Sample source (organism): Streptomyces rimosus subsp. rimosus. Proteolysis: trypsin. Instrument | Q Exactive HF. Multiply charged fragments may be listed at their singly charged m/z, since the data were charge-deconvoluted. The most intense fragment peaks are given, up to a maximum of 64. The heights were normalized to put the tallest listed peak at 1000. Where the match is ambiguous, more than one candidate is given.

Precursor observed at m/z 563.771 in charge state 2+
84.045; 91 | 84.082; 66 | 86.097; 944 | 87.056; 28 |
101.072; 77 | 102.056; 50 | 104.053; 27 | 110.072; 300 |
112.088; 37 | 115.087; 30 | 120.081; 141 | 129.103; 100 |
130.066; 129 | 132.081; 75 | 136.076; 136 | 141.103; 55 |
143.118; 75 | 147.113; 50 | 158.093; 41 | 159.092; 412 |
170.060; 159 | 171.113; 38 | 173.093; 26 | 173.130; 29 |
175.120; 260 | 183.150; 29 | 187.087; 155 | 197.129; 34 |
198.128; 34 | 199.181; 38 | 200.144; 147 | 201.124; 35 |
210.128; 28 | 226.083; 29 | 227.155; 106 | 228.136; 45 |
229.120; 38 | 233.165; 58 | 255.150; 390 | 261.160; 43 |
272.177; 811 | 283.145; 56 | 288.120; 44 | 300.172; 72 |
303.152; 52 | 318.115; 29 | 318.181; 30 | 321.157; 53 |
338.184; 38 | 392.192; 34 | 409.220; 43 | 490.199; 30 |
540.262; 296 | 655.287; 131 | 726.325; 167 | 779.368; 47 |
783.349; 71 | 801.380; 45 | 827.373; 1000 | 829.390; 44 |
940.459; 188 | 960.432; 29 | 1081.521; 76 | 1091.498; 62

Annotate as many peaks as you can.
y7	827.373
Imm-L/I	86.097
a2	272.177
Imm-W	159.092
y4	540.262
y1	175.120
y8	940.459
y6	726.325
Imm-Y	136.076
y5	655.287
b2	300.172
y2-NH3	321.157
int TAD	288.120
y3	409.220
y1-NH3	158.093
y2	338.184
Imm-R-NH3	112.088
y3-NH3	392.192
int ADM	318.115
Imm-M	104.053
int TA	173.093

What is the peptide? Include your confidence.
WITADMAYR, probability 99%

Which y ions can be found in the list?
y1, y2, y3, y4, y5, y6, y7 and y8.

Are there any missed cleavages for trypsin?
It has none.